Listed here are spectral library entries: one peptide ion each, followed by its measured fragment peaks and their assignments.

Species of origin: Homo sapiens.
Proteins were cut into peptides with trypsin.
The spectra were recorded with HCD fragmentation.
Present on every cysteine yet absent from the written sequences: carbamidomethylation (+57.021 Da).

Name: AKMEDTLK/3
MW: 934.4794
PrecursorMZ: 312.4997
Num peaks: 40
102.055 10 imm(E)
104.053 18 imm(M)
110.071 10
120.081 13
129.102 100 y(1)-H2O
130.086 32 y(1)-NH3
136.076 41
147.113 44 y(1)
155.118 10
158.092 8
175.119 37
180.102 10
183.113 19 b(2)-NH3
187.144 10
193.097 6
199.144 6
199.180 20
200.139 37 b(2)
234.145 12
259.640 18
260.197 17 y(2)
294.642 20
303.186 6 a(3)
331.180 7 b(3)
338.183 6
345.224 9
361.248 7 y(3)
362.220 6
381.214 6
395.203 35
444.257 8
445.258 10
476.272 8 y(4)
486.254 7
494.297 10
509.254 8
543.244 8
587.308 6 y(5)-H2O
605.316 7 y(5)
736.356 7 y(6)
Conf.: very high